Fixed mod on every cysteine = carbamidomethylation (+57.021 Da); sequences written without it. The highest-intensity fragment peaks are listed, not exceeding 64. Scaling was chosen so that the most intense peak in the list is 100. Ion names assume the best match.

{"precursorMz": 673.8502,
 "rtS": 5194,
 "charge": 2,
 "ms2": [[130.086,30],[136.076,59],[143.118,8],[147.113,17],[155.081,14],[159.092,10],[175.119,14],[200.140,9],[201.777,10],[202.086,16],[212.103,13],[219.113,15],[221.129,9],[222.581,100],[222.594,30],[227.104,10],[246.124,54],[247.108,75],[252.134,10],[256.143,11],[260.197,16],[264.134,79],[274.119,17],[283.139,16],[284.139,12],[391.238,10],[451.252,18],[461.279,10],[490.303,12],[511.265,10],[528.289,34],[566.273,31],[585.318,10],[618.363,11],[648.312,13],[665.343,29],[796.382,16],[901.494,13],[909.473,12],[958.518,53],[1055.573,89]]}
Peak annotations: 147.113 (y1) | 260.197 (y2) | 391.238 (y3) | 490.303 (y4) | 618.363 (y5) | 901.494 (y7) | 451.252 (y7++) | 958.518 (y8) | 1055.573 (y9) | 528.289 (y9++) | 130.086 (y1-NH3) | 274.119 (b2-H2O) | 264.134 (a2) | 665.343 (precursor-NH3++) | 155.081 (internal PG) | 252.134 (internal PGP) | 256.143 (internal PW-CO) | 284.139 (internal PW) | 511.265 (internal PWQV) | 566.273 (internal PGPWQ) | 136.076 (Imm-Y) | 159.092 (Imm-W)
Peptide: QYPGPWQVMLK (0.99)
Calculated monoisotopic mass: 1345.6853 Da
Precursor mass error: +0.4 ppm
Backbone bonds with an ion: 8 of 10
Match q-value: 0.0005
Protein: DUF1995 domain-containing protein (KK1_000066, A0A151SGE8)
Protein's organism: Cajanus cajan
Measured neutral mass: 1345.686 Da

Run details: Species: Cajanus cajan. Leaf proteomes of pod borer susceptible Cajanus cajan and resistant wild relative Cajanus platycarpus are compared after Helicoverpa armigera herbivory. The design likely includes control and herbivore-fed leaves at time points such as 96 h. Conditions of this sample: material: leaf. The digest was prepared with trypsin. Spectra were acquired on Q Exactive HF.